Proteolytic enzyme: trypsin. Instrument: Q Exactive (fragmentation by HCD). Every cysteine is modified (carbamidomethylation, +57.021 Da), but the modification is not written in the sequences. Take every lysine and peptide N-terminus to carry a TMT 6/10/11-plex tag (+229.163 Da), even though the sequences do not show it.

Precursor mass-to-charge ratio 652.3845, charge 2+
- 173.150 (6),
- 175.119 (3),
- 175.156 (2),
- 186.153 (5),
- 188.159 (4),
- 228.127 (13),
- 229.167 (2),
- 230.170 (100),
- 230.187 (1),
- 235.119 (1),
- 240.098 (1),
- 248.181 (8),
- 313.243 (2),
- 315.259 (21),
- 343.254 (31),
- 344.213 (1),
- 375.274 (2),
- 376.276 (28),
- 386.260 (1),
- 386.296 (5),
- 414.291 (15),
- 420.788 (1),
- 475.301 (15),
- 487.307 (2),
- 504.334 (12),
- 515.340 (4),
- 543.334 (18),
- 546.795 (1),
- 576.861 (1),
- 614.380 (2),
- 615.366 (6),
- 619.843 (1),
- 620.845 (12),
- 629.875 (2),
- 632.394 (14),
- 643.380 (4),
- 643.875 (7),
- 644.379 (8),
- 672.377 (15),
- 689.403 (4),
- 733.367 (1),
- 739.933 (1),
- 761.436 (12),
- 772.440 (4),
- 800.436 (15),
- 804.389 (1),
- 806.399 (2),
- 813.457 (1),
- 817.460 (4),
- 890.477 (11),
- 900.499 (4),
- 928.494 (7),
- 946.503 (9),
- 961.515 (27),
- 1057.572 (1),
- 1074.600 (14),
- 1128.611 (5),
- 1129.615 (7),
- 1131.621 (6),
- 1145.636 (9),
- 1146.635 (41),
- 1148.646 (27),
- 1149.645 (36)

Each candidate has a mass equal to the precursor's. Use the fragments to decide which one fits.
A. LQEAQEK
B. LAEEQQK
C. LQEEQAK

Chosen: B (LAEEQQK). A count of matched b and y ions gives 4 for A, 12 for B and 4 for C.

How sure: 0.99
Matched peaks: 376.28 (y1), 504.33 (y2), 632.39 (y3), 761.44 (y4), 890.48 (y5), 961.52 (y6), 343.25 (b1), 414.29 (b2), 543.33 (b3), 672.38 (b4), 800.44 (b5), 928.49 (b6), 487.31 (y2-NH3), 614.38 (y3-H2O), 615.37 (y3-NH3), 315.26 (a1), 386.30 (a2), 515.34 (a3), 644.38 (a4), 772.44 (a5), 900.50 (a6), 643.38 (p-H2O²⁺), 643.88 (p-NH3²⁺), 230.17 (tag ion)